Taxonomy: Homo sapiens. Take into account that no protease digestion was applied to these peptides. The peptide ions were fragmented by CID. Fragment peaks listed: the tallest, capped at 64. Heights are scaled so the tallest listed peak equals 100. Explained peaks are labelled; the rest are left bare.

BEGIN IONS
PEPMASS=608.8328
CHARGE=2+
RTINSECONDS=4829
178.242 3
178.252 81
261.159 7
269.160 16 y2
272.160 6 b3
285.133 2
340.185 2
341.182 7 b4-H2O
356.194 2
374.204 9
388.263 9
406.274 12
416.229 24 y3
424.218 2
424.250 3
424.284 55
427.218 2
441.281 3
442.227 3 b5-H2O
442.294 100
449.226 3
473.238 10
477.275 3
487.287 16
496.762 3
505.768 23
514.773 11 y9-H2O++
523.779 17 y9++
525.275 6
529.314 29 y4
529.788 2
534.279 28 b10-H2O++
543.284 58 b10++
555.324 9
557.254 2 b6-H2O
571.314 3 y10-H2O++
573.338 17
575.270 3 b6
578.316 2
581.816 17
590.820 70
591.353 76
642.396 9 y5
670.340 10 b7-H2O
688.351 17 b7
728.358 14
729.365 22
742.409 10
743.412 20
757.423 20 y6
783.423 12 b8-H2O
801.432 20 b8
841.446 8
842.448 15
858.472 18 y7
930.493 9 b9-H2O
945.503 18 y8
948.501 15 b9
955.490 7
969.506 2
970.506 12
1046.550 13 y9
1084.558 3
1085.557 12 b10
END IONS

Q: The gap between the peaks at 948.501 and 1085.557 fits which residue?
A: A residue mass of 137.059, that of histidine (H), matches the observed gap of 137.056.

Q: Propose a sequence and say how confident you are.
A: GLTSTDLLFHL [confident]

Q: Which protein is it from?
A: DNA polymerase alpha subunit B (POLA2, Q14181), residues 470 to 480.

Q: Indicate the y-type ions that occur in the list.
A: y2, y3, y4, y5, y6, y7, y8 and y9.